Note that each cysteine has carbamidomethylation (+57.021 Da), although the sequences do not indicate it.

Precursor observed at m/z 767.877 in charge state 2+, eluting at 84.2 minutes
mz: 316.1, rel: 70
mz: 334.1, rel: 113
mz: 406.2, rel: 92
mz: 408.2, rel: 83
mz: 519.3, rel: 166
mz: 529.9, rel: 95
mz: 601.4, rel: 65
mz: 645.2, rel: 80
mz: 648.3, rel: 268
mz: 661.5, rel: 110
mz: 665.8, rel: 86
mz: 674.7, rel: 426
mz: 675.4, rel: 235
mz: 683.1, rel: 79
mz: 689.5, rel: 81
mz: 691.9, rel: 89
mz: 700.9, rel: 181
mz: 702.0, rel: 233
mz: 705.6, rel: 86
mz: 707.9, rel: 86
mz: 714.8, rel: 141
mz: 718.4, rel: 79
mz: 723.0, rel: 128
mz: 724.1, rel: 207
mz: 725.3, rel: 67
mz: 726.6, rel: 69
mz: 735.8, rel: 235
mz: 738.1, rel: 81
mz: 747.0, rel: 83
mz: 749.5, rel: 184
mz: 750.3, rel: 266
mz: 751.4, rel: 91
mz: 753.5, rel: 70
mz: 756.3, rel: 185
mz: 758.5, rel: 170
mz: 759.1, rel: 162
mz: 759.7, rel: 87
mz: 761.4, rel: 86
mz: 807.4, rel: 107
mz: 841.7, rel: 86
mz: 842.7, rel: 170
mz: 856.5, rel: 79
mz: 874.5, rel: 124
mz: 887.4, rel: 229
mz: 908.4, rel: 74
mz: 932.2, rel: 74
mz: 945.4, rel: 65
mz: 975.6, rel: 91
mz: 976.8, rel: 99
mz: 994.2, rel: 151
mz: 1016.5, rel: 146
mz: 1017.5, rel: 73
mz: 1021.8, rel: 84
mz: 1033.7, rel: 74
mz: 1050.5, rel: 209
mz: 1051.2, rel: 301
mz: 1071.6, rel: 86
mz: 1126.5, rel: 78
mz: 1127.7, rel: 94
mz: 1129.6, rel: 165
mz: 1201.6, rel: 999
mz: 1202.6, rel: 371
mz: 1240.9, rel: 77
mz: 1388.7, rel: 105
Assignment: GEM(ox)PETLLEIMQK
Probability correct: 0.99
Alternatives: none in contention
PTMs: oxidation on M3
Chemical formula: C65H111N15O23S2
Protein: Universal stress protein D (uspD, P67090)
Position in protein: 89-101
Precursor neutral mass: 1533.739 Da
Fragment annotation:
mz: 316.1, rel: 70, ion: b3-H2O
mz: 334.1, rel: 113, ion: b3
mz: 406.2, rel: 92, ion: y3
mz: 408.2, rel: 83, ion: ?
mz: 519.3, rel: 166, ion: y4
mz: 529.9, rel: 95, ion: ?
mz: 601.4, rel: 65, ion: y10(2+)
mz: 645.2, rel: 80, ion: ?
mz: 648.3, rel: 268, ion: y5
mz: 661.5, rel: 110, ion: ?
mz: 665.8, rel: 86, ion: ?
mz: 674.7, rel: 426, ion: y11(2+)
mz: 675.4, rel: 235, ion: ?
mz: 683.1, rel: 79, ion: ?
mz: 689.5, rel: 81, ion: ?
mz: 691.9, rel: 89, ion: ?
mz: 700.9, rel: 181, ion: ?
mz: 702.0, rel: 233, ion: ?
mz: 705.6, rel: 86, ion: ?
mz: 707.9, rel: 86, ion: ?
mz: 714.8, rel: 141, ion: ?
mz: 718.4, rel: 79, ion: ?
mz: 723.0, rel: 128, ion: ?
mz: 724.1, rel: 207, ion: ?
mz: 725.3, rel: 67, ion: ?
mz: 726.6, rel: 69, ion: ?
mz: 735.8, rel: 235, ion: ?
mz: 738.1, rel: 81, ion: ?
mz: 747.0, rel: 83, ion: ?
mz: 749.5, rel: 184, ion: ?
mz: 750.3, rel: 266, ion: ?
mz: 751.4, rel: 91, ion: ?
mz: 753.5, rel: 70, ion: ?
mz: 756.3, rel: 185, ion: b7-H2O
mz: 758.5, rel: 170, ion: ?
mz: 759.1, rel: 162, ion: precursor-H2O(2+)
mz: 759.7, rel: 87, ion: ?
mz: 761.4, rel: 86, ion: y6
mz: 807.4, rel: 107, ion: ?
mz: 841.7, rel: 86, ion: ?
mz: 842.7, rel: 170, ion: ?
mz: 856.5, rel: 79, ion: y7-H2O
mz: 874.5, rel: 124, ion: y7
mz: 887.4, rel: 229, ion: b8
mz: 908.4, rel: 74, ion: ?
mz: 932.2, rel: 74, ion: ?
mz: 945.4, rel: 65, ion: ?
mz: 975.6, rel: 91, ion: y8
mz: 976.8, rel: 99, ion: ?
mz: 994.2, rel: 151, ion: ?
mz: 1016.5, rel: 146, ion: b9
mz: 1017.5, rel: 73, ion: b9 isotope
mz: 1021.8, rel: 84, ion: ?
mz: 1033.7, rel: 74, ion: ?
mz: 1050.5, rel: 209, ion: ?
mz: 1051.2, rel: 301, ion: ?
mz: 1071.6, rel: 86, ion: ?
mz: 1126.5, rel: 78, ion: ?
mz: 1127.7, rel: 94, ion: ?
mz: 1129.6, rel: 165, ion: b10
mz: 1201.6, rel: 999, ion: y10
mz: 1202.6, rel: 371, ion: y10 isotope
mz: 1240.9, rel: 77, ion: ?
mz: 1388.7, rel: 105, ion: b12

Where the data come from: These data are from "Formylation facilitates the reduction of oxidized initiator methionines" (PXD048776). Biological source: Escherichia coli. The study asks how formylation or acetylation of initiator methionines affects their oxidation and their enzymatic reduction by methionine sulfoxide reductases. These two runs appear to be in vitro assays of a formylated MobB N-terminal substrate reduced by MsrA or by MsrB. Recorded for this sample: method: C18 nanoLC, Orbitrap Fusion Lumos, positive mode, DDA CID. The protein sample was treated with trypsin for digestion. Ion dissociation was performed by CID. Fragments were measured at unit resolution, so match them within 0.5 m/z.